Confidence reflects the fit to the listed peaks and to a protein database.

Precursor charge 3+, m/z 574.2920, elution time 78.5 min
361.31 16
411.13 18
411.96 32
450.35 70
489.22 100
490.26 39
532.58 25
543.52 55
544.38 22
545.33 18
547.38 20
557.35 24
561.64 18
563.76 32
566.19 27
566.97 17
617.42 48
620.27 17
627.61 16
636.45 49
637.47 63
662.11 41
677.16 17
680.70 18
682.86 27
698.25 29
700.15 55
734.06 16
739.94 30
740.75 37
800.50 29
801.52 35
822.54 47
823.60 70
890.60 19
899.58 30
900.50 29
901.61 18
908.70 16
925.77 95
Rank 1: IEALGGC[+57.0215]VVWFGAWR, fairly high, 90%
Molecular formula: C81H117N21O19S | Precursor mass error: -0.8 ppm | Share of listed intensity explained: 36% | Source protein: Protein phosphatase 1E (Ppm1e, Q80TL0) | Species: Mus musculus | Stretches of unproven order: I1-E2, A3-V8, G12-A13, W14-R15
Peaks accounted for:
361.31,y2+
411.96,y6++
450.35,b9++
489.22,y4+
490.26,y4+ isotope
543.52,b10++
636.45,y5+
739.94,y13++
800.50,b8+
822.54,y6+
899.58,b9+

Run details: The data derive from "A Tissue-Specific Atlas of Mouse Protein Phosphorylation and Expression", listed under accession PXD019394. organism=Mus musculus. Recorded for this sample: run type: fraction series; material: brain; extract: whole proteome, in-gel tryptic digest; fraction: 6. Protease: trypsin. Precursors were fragmented using CID; instrument: LTQ Orbitrap. Fragment masses are of low resolution, good to about 0.5 m/z.